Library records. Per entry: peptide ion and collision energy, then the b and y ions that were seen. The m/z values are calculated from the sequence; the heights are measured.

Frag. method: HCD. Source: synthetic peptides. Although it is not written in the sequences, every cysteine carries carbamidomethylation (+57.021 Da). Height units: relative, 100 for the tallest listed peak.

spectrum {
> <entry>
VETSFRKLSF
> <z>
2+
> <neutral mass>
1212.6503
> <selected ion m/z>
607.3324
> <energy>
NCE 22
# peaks
[166.086 11] (y1)
[229.118 44] (b2)
[253.118 19] (y2)
[330.166 9] (b3)
[366.202 4] (y3)
[424.735 2] (b7(2+))
[442.753 5] (y7(2+))
[481.277 48] (b8(2+))
[493.277 100] (y8(2+))
[494.297 4] (y4)
[524.793 42] (b9(2+))
[557.798 38] (y9(2+))
[650.398 7] (y5)
[720.367 4] (b6)
[797.467 8] (y6)
[848.462 11] (b7)
[884.499 19] (y7)
[961.547 14] (b8)
[985.547 52] (y8)
[1114.589 5] (y9)
}

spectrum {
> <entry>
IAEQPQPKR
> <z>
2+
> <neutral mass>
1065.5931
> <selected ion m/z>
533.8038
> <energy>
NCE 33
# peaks
[175.119 8] (y1)
[185.128 23] (b2)
[313.193 7] (y5(2+))
[314.171 11] (b3)
[377.222 1] (y6(2+))
[400.267 16] (y3)
[441.743 9] (y7(2+))
[442.230 6] (b4)
[477.262 16] (y8(2+))
[528.325 4] (y4)
[625.378 100] (y5)
[667.341 1] (b6)
[753.437 16] (y6)
[882.479 31] (y7)
[953.516 20] (y8)
}

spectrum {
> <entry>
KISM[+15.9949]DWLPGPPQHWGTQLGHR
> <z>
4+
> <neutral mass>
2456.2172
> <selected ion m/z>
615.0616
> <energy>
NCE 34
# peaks
[175.119 24] (y1)
[242.186 5] (b2)
[369.199 10] (y3)
[389.184 9] (b6(2+))
[471.909 10] (y12(3+))
[476.254 3] (b4)
[477.749 3] (y8(2+))
[482.283 11] (y4)
[523.267 19] (y14(3+))
[546.278 10] (y9(2+))
[571.289 2] (b10(2+))
[591.281 19] (b5)
[610.308 3] (y10(2+))
[658.834 22] (y11(2+))
[661.331 4] (y17(3+))
[707.360 80] (y12(2+))
[711.390 7] (y6)
[735.871 41] (y13(2+))
[752.374 4] (b13(2+))
[768.411 30] (y7)
[777.360 39] (b6)
[784.397 100] (y14(2+))
[890.444 15] (b7)
[954.490 24] (y8)
[1044.518 3] (b9)
[1091.549 15] (y9)
[1219.608 6] (y10)
[1316.661 13] (y11)
}

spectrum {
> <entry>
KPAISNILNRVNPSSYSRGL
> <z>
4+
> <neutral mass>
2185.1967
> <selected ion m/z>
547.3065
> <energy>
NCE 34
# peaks
[132.102 9] (y1)
[189.123 2] (y2)
[226.155 6] (b2)
[249.158 3] (b5(2+))
[297.192 2] (b3)
[298.164 4] (y5(2+))
[306.179 1] (b6(2+))
[341.680 1] (y6(2+))
[345.224 3] (y3)
[362.721 3] (b7(2+))
[410.276 10] (b4)
[432.257 32] (y4)
[433.722 12] (y8(2+))
[497.308 7] (b5)
[502.291 1] (b14(3+))
[554.335 9] (b10(2+))
[595.320 37] (y5)
[603.870 17] (b11(2+))
[611.351 58] (b6)
[618.328 2] (y11(2+))
[660.891 100] (b12(2+))
[675.350 55] (y12(2+))
[682.352 90] (y6)
[724.435 27] (b7)
[731.892 56] (y13(2+))
[752.933 4] (b14(2+))
[769.384 12] (y7)
[788.434 6] (y14(2+))
[796.449 2] (b15(2+))
[866.437 6] (y8)
[980.480 2] (y9)
}

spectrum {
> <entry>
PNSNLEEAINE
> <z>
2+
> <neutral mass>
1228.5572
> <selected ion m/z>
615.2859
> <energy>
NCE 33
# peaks
[148.060 100] (y1)
[212.103 16] (b2)
[262.103 88] (y2)
[299.135 15] (b3)
[413.178 22] (b4)
[526.262 39] (b5)
[655.305 26] (b6)
[784.347 36] (b7)
[855.384 41] (b8)
[968.468 8] (b9)
}

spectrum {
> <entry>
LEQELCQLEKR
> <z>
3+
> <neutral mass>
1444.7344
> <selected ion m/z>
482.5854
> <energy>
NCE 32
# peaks
[175.119 76] (y1)
[243.134 82] (b2)
[273.174 3] (y4(2+))
[303.214 63] (y2)
[337.203 8] (y5(2+))
[371.193 24] (b3)
[417.219 71] (y6(2+))
[432.257 71] (y3)
[473.761 66] (y7(2+))
[500.235 8] (b4)
[538.282 63] (y8(2+))
[545.341 68] (y4)
[602.311 74] (y9(2+))
[666.832 68] (y10(2+))
[673.399 66] (y5)
[833.430 100] (y6)
[946.514 61] (y7)
[1075.556 24] (y8)
}

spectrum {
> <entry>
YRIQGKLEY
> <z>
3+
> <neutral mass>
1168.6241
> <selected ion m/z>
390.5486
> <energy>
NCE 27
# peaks
[160.589 4] (b2(2+))
[182.081 80] (y1)
[281.161 5] (b4(2+))
[320.172 100] (b2)
[373.719 13] (b6(2+))
[424.208 4] (y3)
[430.261 25] (b7(2+))
[433.256 37] (b3)
[494.782 55] (b8(2+))
[503.788 42] (y8(2+))
[552.303 4] (y4)
[561.314 16] (b4)
[609.324 49] (y5)
[618.336 27] (b5)
[746.431 20] (b6)
}

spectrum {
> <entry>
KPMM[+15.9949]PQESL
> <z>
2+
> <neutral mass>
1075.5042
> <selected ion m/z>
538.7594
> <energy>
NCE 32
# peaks
[132.102 100] (y1)
[219.134 97] (y2)
[226.155 22] (b2)
[357.195 18] (b3)
[504.231 78] (b4)
[573.288 28] (y5)
[729.342 51] (b6)
[858.385 58] (b7)
[945.417 37] (b8)
}